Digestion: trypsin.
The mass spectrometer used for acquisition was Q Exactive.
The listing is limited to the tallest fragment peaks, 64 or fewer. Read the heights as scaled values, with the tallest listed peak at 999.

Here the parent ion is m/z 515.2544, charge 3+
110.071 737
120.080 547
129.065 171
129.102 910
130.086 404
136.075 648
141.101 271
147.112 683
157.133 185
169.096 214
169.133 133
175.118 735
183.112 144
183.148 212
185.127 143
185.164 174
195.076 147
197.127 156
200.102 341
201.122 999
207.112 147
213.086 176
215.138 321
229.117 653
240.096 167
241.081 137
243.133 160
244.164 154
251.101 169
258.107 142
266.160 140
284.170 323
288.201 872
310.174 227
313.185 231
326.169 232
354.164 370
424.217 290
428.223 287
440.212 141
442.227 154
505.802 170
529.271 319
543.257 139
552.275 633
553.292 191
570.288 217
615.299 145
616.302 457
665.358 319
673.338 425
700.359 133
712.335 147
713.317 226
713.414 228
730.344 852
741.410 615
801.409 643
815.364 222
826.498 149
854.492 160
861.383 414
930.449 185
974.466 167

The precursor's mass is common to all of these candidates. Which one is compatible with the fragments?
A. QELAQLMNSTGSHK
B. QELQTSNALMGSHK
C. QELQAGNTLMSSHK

Best fit: A
The b and y ions that match come to 11 for A, 4 for B and 5 for C.

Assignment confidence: 0.99
Peak labels: 110.07: Imm-H; 129.10: y1-H2O; 130.09: y1-NH3; 147.11: y1; 240.10: b2-H2O; 241.08: b2-NH3; 258.11: b2; 266.16: y2-H2O; 284.17: y2; 313.19: int LAQ; 354.16: b3-NH3; 424.22: b4-H2O; 428.22: y4; 442.23: b4; 529.27: y5; 543.26: y10-NH3++; 552.28: b5-H2O; 570.29: b5; 616.30: y6; 665.36: b6-H2O; 712.34: y7-H2O; 713.32: y7-NH3; 730.34: y7; 861.38: y8; 974.47: y9